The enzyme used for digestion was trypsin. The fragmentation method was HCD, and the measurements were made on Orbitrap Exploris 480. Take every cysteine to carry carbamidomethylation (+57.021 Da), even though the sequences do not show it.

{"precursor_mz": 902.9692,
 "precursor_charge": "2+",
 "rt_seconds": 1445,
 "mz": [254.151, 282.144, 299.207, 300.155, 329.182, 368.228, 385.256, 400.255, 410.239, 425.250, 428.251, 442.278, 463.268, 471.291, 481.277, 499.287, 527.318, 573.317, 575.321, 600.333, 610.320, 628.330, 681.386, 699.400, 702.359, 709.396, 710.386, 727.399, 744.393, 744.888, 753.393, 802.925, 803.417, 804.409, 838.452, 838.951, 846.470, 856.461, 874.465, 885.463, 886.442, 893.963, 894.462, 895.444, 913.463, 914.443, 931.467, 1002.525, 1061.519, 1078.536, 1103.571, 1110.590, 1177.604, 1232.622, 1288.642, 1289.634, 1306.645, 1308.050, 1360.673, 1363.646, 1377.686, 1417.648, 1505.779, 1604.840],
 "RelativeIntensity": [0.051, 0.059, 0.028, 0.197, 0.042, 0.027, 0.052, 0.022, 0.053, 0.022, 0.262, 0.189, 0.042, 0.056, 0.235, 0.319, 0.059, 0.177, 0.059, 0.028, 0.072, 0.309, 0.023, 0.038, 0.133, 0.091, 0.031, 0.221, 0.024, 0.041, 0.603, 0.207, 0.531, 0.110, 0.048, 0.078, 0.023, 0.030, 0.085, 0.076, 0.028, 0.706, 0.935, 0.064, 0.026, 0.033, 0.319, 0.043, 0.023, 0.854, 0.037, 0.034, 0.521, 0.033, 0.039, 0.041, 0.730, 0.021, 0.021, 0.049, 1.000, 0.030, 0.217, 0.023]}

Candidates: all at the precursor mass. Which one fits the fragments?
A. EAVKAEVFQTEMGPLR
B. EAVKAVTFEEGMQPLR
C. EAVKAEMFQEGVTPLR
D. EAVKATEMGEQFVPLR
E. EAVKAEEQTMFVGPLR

A fits best.

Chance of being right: 0.99
What each peak is: y3 +PLR (385.26); y4 +G (442.28); y5 +M (573.32); y6 +E (702.36); y8 +QT (931.47); y9 +F (1078.54); y10 +V (1177.60); y11 +E (1306.65); y12 +A (1377.69); y13 +K (1505.78); y13^2+ (753.39); y14 +V (1604.84); y14^2+ (802.93); y15^2+ +A (838.45); b3 +EAV (300.16); b4 +K (428.25); b5 +A (499.29); b6 +E (628.33); b7 +V (727.40); b8 +F (874.47); b9 +Q (1002.53); b10 +T (1103.57); b11 +E (1232.62); b12 +M (1363.65); y3-NH3 (368.23); y4-NH3 (425.25); y8-H2O (913.46); y8-NH3 (914.44); y9-NH3 (1061.52); y11-H2O (1288.64); y13-H2O^2+ (744.39); b3-H2O (282.14); b4-H2O (410.24); b5-H2O (481.28); b6-H2O (610.32); b8-H2O (856.46); a4 (400.26); a5 (471.29); a6 (600.33); a7 (699.40); a8 (846.47); precursor-H2O^2+ (893.96); precursor-NH3^2+ (894.46); internal AVK (299.21); internal KAE (329.18); y15^2+ isotope (838.95)